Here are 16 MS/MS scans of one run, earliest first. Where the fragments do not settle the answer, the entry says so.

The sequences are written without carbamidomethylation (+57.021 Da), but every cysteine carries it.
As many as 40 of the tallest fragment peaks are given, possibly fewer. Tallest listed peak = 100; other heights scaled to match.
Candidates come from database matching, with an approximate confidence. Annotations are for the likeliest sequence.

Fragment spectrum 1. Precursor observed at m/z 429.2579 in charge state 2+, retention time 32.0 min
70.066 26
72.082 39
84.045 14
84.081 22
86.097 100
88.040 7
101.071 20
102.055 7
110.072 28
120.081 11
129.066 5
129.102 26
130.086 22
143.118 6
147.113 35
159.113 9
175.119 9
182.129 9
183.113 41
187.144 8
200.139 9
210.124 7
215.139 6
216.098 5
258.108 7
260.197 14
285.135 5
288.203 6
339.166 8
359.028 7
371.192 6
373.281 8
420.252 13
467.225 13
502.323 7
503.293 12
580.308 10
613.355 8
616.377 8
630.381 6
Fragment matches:
Imm-V	72.082
Imm-E-18	84.045
Imm-K-17	84.081
Imm-L/I	86.097
a1	101.071
Imm-E	102.055
y1-18	129.102
y1-17	130.086
y1	147.113
a2	200.139
b2-18	210.124
int. QE	258.108
y2	260.197
b3-17	339.166
int. QEL	371.192
y3	373.281
precursor-18^2+	420.252
b4-18	467.225
y4	502.323
b5-18	580.308
y5-17	613.355
y5	630.381
What it could be:
* QVQELIK (95%)
Error: -0.7 ppm; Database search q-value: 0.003; Protein's organism: Dicentrarchus labrax; Neutral mass: 856.501 Da; Stretches of unproven order: Q1-V2

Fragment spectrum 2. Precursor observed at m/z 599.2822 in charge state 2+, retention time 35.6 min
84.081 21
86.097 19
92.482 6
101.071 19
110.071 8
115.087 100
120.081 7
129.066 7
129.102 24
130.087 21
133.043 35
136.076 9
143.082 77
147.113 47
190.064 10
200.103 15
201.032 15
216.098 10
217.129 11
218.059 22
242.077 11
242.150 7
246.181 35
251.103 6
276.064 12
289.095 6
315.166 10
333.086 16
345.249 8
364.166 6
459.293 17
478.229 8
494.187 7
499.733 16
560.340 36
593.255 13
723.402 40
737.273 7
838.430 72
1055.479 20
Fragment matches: no ion series assigned
What it could be: no confident match
Neutral mass: 1196.550 Da

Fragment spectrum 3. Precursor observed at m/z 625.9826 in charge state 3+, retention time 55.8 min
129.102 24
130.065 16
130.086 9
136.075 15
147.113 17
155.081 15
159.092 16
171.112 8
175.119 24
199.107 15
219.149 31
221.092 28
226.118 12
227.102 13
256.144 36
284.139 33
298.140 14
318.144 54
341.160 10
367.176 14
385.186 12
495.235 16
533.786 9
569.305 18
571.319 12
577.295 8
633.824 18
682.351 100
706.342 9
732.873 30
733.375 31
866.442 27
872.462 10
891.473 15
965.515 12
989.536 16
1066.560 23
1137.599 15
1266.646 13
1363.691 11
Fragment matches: no ion series assigned
What it could be: not identified
Neutral mass: 1874.926 Da

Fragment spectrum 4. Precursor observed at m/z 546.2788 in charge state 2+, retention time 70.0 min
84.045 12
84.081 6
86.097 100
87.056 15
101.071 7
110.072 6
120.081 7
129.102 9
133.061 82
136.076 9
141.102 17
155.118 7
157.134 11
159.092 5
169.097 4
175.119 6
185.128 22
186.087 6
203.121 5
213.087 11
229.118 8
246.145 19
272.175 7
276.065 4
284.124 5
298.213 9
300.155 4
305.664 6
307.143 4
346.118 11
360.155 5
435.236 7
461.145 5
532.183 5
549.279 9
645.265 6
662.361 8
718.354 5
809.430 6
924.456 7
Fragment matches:
Imm-E-18	84.045
Imm-K-17	84.081
Imm-L/I	86.097
Imm-N	87.056
y1	175.119
b3-17	284.124
y3	435.236
y4	549.279
y5	662.361
What it could be:
* DGKEINLM(+15.99)R (65%)
* none of these (35%)
Neutral mass: 1090.543 Da

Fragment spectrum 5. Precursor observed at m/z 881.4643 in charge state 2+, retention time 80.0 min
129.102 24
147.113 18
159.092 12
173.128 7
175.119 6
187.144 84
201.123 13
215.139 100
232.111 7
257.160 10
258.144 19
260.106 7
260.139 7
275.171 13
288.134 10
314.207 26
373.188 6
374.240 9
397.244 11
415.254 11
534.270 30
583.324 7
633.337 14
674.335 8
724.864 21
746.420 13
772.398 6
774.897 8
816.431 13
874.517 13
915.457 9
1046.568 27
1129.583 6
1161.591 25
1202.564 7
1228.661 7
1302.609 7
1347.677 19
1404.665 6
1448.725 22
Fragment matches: no ion series assigned
What it could be: no peptide assigned
Neutral mass: 1760.914 Da

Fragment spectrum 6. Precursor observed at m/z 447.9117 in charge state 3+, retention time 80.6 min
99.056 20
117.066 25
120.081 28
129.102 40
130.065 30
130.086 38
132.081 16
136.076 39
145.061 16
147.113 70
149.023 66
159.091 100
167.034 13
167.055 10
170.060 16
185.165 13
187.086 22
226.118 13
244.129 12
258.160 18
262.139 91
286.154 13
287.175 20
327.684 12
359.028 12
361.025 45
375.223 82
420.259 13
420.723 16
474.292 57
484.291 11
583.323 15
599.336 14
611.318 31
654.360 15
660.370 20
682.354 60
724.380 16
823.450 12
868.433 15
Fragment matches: no ion series assigned
What it could be: unknown
Neutral mass: 1340.713 Da

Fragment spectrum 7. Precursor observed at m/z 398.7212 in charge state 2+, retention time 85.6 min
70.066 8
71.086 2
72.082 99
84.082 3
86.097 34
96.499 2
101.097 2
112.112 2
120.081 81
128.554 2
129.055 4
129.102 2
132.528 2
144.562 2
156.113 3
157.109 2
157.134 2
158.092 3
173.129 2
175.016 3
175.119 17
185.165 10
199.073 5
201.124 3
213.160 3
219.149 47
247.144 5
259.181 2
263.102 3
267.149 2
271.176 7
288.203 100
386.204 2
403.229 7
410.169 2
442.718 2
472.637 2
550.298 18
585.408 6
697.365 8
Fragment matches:
Imm-P	70.066
Imm-L/I	86.097
y1-18	157.109
y1-17	158.092
y1	175.119
y2-17	271.176
y2	288.203
y3-17	386.204
y3	403.229
What it could be:
* GAPPADLR (35%)
* none of these (65%)
Neutral mass: 795.428 Da

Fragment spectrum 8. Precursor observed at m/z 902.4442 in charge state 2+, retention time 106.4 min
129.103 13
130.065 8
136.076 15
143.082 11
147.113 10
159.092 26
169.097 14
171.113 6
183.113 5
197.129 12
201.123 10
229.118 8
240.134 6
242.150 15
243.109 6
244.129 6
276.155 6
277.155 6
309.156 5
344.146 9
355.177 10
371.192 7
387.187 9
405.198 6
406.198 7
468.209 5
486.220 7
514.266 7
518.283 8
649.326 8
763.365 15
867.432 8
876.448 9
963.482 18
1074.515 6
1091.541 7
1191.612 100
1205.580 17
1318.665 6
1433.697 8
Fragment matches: no ion series assigned
What it could be: unassigned
Neutral mass: 1802.874 Da

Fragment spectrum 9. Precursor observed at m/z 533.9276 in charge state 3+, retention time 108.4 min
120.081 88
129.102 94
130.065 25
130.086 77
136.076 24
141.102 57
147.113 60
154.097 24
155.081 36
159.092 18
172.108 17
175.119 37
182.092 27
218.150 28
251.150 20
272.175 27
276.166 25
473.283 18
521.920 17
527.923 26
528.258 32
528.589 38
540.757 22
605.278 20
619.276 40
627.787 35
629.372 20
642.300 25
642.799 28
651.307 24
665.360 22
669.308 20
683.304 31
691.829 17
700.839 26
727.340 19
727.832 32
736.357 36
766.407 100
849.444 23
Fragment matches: no ion series assigned
What it could be: unknown
Neutral mass: 1598.761 Da

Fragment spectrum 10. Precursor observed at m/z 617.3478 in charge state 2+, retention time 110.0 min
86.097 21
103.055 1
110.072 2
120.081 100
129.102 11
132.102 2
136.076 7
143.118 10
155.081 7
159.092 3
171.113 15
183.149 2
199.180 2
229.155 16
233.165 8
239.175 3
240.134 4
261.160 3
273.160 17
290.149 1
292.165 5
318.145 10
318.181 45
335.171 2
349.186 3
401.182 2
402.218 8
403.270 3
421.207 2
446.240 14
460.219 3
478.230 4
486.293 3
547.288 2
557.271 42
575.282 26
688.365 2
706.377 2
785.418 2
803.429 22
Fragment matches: no ion series assigned
What it could be: unidentified
Neutral mass: 1232.681 Da

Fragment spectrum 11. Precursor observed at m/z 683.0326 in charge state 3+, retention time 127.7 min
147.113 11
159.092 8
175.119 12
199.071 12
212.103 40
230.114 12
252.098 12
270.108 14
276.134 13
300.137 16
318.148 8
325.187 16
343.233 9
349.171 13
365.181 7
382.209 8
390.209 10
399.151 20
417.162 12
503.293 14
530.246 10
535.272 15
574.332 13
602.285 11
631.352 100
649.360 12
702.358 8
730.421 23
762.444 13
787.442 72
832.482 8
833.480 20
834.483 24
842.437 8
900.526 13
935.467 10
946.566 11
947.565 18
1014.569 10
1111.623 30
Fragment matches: no ion series assigned
What it could be: unknown
Neutral mass: 2046.076 Da

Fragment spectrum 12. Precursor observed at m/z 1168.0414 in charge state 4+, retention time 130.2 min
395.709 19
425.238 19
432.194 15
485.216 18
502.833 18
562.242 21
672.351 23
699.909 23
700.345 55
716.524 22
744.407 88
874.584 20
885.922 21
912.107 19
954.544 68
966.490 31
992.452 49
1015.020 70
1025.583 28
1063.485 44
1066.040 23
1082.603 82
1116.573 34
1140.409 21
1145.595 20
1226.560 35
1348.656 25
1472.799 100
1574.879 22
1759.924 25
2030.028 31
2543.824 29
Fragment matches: no ion series assigned
What it could be: unknown
Neutral mass: 4668.136 Da

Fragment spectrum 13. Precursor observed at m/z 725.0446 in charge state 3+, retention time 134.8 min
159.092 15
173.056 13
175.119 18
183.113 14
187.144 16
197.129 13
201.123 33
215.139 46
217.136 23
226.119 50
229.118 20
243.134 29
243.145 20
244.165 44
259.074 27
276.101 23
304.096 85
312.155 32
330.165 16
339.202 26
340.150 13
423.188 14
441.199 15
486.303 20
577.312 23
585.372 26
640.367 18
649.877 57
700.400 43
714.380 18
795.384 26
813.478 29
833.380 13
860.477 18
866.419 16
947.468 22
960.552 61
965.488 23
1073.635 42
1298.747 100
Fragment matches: no ion series assigned
What it could be: unknown
Neutral mass: 2172.112 Da

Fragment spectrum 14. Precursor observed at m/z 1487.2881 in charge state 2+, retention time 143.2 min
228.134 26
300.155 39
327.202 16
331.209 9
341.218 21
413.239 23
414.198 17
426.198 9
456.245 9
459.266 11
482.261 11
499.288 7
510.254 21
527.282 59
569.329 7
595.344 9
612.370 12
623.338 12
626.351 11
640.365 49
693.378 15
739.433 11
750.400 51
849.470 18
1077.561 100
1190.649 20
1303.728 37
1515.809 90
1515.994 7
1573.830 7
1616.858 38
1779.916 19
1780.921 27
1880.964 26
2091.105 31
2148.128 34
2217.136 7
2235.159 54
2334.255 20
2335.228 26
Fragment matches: no ion series assigned
What it could be: no reliable match
Neutral mass: 2972.562 Da

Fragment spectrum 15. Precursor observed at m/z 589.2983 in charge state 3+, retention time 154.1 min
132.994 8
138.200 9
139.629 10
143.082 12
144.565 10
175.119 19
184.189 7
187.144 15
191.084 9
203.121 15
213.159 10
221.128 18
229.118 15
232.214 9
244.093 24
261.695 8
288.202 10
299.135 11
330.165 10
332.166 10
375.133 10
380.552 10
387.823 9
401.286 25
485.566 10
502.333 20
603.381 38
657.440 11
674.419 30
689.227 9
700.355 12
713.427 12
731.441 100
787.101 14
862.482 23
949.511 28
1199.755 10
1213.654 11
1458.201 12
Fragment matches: no ion series assigned
What it could be: unidentified
Neutral mass: 1764.873 Da

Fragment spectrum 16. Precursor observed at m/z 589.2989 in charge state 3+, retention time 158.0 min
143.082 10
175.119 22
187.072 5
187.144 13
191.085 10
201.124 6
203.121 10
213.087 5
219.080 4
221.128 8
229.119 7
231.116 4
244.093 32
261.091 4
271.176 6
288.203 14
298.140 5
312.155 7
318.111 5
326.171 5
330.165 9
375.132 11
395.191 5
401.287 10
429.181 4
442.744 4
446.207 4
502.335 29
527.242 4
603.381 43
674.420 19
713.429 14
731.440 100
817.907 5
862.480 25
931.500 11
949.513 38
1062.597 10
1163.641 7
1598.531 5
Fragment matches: no ion series assigned
What it could be: no confident match
Neutral mass: 1764.875 Da

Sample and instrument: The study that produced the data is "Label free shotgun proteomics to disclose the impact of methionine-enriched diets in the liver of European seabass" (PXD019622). The sample originates from Dicentrarchus labrax. Sample conditions: material: liver; time: 85 days of feeding. Cleaved with trypsin. The instrument was Q Exactive.